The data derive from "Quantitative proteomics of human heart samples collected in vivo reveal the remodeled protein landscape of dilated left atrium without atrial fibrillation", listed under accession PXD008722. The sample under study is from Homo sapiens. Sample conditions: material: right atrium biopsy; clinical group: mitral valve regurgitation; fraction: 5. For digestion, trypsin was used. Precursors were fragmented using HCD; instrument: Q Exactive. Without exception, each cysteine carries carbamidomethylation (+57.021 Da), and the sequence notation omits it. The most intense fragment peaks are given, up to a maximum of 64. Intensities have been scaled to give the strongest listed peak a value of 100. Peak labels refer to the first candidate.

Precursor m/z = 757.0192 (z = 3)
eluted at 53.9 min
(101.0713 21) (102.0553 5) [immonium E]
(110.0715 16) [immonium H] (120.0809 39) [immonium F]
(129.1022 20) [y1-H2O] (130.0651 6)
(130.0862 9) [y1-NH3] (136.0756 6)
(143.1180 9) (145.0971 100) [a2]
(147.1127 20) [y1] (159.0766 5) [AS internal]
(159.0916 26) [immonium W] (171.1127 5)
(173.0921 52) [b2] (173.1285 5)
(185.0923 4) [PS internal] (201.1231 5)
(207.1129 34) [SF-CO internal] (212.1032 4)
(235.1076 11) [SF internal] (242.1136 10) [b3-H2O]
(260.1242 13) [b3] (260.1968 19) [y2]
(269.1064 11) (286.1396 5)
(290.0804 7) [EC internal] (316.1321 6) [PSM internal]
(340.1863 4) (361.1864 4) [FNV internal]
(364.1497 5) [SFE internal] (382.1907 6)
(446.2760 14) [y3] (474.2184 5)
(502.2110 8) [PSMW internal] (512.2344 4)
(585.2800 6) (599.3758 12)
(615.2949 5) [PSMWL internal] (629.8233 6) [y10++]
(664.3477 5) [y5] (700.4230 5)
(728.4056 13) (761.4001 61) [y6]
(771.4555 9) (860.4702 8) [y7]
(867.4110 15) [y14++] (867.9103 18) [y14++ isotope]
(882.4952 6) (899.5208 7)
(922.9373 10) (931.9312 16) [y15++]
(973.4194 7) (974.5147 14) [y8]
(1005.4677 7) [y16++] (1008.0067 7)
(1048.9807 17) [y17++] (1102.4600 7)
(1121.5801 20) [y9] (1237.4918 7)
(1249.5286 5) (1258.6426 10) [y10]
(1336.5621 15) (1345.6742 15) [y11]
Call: TASFECEVSHFNVPSMWLK (prob. 99%)
Chemical formula: C102H149N25O30S2 | Monoisotopic mass: 2268.0344 Da | Precursor mass error: +0.6 ppm | Intensity explained: 75% | Bond coverage: 14 of 18 | Taxon: Homo sapiens